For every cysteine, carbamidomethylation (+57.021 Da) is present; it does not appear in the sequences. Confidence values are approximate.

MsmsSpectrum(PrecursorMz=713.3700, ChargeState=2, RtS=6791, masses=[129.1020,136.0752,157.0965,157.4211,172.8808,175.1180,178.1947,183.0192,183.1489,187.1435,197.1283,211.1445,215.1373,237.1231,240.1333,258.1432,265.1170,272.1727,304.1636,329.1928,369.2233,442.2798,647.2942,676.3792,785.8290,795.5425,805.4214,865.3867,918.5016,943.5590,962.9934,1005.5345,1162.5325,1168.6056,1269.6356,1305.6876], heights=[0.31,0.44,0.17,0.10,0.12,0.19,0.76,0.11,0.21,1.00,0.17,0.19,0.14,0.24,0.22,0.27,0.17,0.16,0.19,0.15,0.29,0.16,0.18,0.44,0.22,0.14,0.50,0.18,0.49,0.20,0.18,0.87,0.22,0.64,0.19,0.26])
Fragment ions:
mz,ion
1005.5345,y9
1168.6056,y10
805.4214,y7
918.5016,y8
136.0752,imm Y
676.3792,y6
129.1020,a2
258.1432,b3
237.1231,internal TY-CO
240.1333,b3-H2O
175.1180,y1
1269.6356,y11
265.1170,internal TY
157.0965,b2
272.1727,y2
442.2798,y4
329.1928,y3
First choice: GVTYSLESFLGPR
Posterior probability: 0.99
Calculated mass: 1424.7300 Da
Share of listed intensity explained: 53%
Bond coverage: 10 of 12
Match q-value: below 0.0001
Source protein: Phosphatidylserine decarboxylase proenzyme, mitochondrial (PISD, Q9UG56)
Neutral mass: 1424.725 Da
Order taken from the database: G1-V2, S8-F9

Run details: Organism(s): Homo sapiens. Sample conditions: material: retinal pigment epithelium, organelle-enriched fraction; clinical group: no AMD (Minnesota Grading System stage 1). The protein sample was treated with trypsin for digestion. The data come from Orbitrap Fusion Lumos.